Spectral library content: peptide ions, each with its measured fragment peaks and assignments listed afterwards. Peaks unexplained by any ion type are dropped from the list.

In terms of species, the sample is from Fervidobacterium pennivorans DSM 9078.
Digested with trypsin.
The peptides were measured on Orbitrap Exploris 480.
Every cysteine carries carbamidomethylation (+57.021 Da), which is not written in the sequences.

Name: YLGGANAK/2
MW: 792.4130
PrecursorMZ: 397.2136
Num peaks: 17
129.0658 2 int GA
129.1021 17 y1-H2O
130.0863 5 y1-NH3
136.0756 100 imm(Y)
147.1128 8 y1
186.0875 4 int AN
218.1494 6 y2
249.1597 41 a2
277.1580 3 b2
300.1291 4 int GGAN
315.1673 4 y3-NH3
332.1932 4 y3
403.2289 2 y4
460.2513 2 y5
500.2488 3 y6-NH3
517.2681 41 y6
630.3580 10 y7
Probability correct: 99%